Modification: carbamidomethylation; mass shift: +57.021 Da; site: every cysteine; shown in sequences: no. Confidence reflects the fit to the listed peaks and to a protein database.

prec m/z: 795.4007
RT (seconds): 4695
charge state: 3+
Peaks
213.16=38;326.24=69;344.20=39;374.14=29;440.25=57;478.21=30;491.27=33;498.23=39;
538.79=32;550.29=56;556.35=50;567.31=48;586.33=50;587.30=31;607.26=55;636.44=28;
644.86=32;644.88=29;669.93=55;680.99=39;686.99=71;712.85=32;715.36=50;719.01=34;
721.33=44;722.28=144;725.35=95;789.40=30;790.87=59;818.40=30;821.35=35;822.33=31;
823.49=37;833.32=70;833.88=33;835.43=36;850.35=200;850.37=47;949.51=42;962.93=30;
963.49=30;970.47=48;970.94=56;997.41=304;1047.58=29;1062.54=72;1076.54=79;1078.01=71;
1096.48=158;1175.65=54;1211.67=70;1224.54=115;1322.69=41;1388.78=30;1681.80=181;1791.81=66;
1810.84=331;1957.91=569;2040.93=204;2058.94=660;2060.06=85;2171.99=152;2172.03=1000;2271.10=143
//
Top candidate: LVITFETDKLQVFQDEDESK (prob. 99%)
Mods: none; Calculated monoisotopic mass: 2383.1795 Da; Mass error: +0.3 ppm; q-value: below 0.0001; Observed mass: 2383.180 Da; Order not fixed by the main ion series: D8-K9, D17-K20
Ion assignments: 478.21 y4; 607.26 y5; 722.28 y6; 850.35 y7; 997.41 y8; 1096.48 y9; 1224.54 y10; 790.87 y13^2; 1681.80 y14; 1810.84 y15; 1957.91 y16; 2058.94 y17; 686.99 y17^3; 2172.03 y18; 2271.10 y19; 213.16 b2; 326.24 b3; 1047.58 b9; 644.86 b11^2; 833.32 y7-NH3; 970.94 y16-NH3^2; 2040.93 y17-H2O; 1078.01 y18-NH3^2; 556.35 b5-H2O; 789.40 p-H2O^3

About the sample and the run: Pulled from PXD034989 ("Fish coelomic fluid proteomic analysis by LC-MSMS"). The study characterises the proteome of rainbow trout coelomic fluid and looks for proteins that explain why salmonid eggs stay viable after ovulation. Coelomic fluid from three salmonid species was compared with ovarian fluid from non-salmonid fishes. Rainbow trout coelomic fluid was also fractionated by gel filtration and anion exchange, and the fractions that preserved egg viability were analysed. Proteins were subjected to digestion with trypsin. These spectra were measured on timsTOF Pro.